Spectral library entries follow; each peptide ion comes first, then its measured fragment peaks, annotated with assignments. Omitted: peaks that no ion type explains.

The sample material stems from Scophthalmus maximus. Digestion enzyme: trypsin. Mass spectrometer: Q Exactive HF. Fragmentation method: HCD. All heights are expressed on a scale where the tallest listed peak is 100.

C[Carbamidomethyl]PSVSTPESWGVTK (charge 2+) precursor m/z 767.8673
129.103 49 y1-H2O
130.086 28 y1-NH3
147.113 66 y1
248.161 19 y2
258.092 18 b2
327.113 18 b3-H2O
345.124 35 b3
426.181 33 b4-H2O
687.850 16 y13²⁺
903.458 70 y8
1004.508 31 y9
1091.538 100 y10
1190.610 21 y11
1277.642 26 y12
Confidence: high, 99%

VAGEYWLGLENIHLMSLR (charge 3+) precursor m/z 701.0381
110.072 32 imm(H)
136.076 83 imm(Y)
143.118 58 a2
159.092 36 imm(W)
171.113 78 b2
175.119 34 y1
228.135 22 b3
258.111 24 internal-AGE
357.178 19 b4
492.267 24 y8²⁺
506.278 18 y4
619.351 28 y5
641.852 68 y11²⁺
695.358 20 precursor-NH3³⁺
698.400 100 y12²⁺
756.416 39 y6
791.434 40 y13²⁺
966.513 21 y8-NH3
1112.605 36 y9
1282.692 52 y11
Confidence: high, 99%